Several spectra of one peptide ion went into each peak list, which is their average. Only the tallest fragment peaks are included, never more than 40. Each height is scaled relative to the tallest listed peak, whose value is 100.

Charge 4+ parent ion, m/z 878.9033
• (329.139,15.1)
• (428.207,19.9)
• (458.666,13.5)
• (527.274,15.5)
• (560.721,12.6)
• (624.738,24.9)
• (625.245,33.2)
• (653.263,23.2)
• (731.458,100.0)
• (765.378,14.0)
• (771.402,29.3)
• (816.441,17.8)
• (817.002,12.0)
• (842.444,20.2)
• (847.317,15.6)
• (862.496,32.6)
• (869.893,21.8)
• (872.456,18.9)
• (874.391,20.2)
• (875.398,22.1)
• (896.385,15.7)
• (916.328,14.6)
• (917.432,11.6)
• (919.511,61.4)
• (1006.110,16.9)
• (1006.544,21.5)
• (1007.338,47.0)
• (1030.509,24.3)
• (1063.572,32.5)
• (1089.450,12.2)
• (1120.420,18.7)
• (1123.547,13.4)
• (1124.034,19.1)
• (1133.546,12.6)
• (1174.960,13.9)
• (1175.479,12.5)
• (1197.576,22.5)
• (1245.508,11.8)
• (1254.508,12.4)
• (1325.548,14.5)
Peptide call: KEAENC(+57.02)DC(+57.02)LQGFQ(+0.98)VC(+57.02)HSLGGGTGSGMGTLLISK
Probability: 55%
Alternative assignments: KEAENC(+57.02)DC(+57.02)LQ(+0.98)GFQVC(+57.02)HSLGGGTGSGMGTLLISK (confidence 30%)
Fragment annotation (best match):
mz,ion
560.72,b9++
624.74,b10++
625.25,b10++ isotope
653.26,b11++
731.46,y7
847.32,b7
862.50,y8
874.39,precursor-H2O++++
919.51,y9
1006.54,y10
1007.34,b8
1063.57,y11
1089.45,b18++
1120.42,b9
1124.03,y23-H2O++
1174.96,b21++
1175.48,b21++ isotope
1245.51,b23-NH3++

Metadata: In terms of species, the sample is from Zea mays. For these spectra the fragmentation method was CID.